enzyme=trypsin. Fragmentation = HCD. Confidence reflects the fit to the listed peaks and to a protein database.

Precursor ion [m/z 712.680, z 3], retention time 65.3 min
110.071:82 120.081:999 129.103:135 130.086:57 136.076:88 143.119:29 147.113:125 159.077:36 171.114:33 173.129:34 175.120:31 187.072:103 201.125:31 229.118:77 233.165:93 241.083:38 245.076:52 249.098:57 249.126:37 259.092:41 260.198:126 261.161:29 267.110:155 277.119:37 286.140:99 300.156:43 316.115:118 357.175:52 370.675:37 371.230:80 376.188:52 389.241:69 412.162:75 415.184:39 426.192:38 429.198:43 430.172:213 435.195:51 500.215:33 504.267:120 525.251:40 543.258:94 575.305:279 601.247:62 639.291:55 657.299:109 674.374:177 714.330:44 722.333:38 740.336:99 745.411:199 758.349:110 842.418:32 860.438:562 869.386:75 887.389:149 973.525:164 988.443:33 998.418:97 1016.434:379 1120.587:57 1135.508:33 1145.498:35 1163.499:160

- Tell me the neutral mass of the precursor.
  Neutral mass = 3 × (m/z − 1.00728) = 2135.018 Da.

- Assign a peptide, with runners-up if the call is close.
  EHYLNTEEFIDAVADELK
ID confidence: 0.90

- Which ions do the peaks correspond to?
  immonium H 110.071; immonium F 120.081; y1-H2O+ 129.103; y1-NH3+ 130.086; immonium Y 136.076; int AV-CO 143.119; y1+ 147.113; int DA-CO 159.077; int AV 171.114; int DA 187.072; int ID-CO 201.125; int ID 229.118; int FI-CO 233.165; int EE-H2O 241.083; int DE 245.076; b2-H2O+ 249.098; int EF-CO 249.126; int EE 259.092; y2+ 260.198; int FI 261.161; b2+ 267.110; int EF 277.119; int DAV 286.140; int IDA 300.156; int ADE 316.115; int DAVA 357.175; b6-H2O++ 370.675; y3-H2O+ 371.230; int FID 376.188; y3+ 389.241; b3-H2O+ 412.162; int VADE 415.184; int ADEL 429.198; b3+ 430.172; b7-H2O++ 435.195; y4+ 504.267; b4-H2O+ 525.251; b4+ 543.258; y5+ 575.305; b5-H2O+ 639.291; b5+ 657.299; y6+ 674.374; b6-H2O+ 740.336; y7+ 745.411; b6+ 758.349; y8+ 860.438; b7-H2O+ 869.386; b7+ 887.389; y9+ 973.525; a8+ 988.443; b8-H2O+ 998.418; b8+ 1016.434; y10+ 1120.587; a9+ 1135.508; b9-H2O+ 1145.498; b9+ 1163.499

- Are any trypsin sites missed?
  Zero.

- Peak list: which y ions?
  y1, y2, y3, y4, y5, y6, y7, y8, y9 and y10.

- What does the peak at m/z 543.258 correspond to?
  That peak, m/z 543.258, is b4+: the first 4 residues (EHYL), charge 1+.

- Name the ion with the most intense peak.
  m/z 120.081 is identified as immonium F, representing the immonium ion of phenylalanine.